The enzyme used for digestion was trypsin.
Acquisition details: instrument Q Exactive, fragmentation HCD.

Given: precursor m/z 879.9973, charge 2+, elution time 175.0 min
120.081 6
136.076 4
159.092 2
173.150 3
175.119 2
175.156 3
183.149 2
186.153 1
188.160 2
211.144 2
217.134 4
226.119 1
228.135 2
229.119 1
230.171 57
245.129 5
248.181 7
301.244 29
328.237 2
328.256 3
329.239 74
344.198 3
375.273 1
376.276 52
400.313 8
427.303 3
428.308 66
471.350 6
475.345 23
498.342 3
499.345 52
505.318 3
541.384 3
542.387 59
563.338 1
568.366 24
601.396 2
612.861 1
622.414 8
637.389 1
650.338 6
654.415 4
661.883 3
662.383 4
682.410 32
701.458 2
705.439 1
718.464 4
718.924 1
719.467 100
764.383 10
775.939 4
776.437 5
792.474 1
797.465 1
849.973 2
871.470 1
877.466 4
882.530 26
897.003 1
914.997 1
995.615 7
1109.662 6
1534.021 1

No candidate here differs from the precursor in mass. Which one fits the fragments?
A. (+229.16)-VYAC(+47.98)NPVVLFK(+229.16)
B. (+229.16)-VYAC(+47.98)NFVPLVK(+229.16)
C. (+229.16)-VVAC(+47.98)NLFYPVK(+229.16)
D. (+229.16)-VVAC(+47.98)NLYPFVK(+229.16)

D

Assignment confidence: 90%
Assigned peaks:
y1: 376.276
y2: 475.345
y3: 622.414
y4: 719.467
y5: 882.530
y6: 995.615
y7: 1109.662
b1: 329.239
b2: 428.308
b3: 499.345
b4: 650.338
b5: 764.383
b6: 877.466
y4-H2O: 701.458
a1: 301.244
a2: 400.313
a3: 471.350
internal-PF-CO: 217.134
internal-NL: 228.135
internal-PF: 245.129
internal-PFV: 344.198
immonium F: 120.081
immonium Y: 136.076
intact tag: 230.171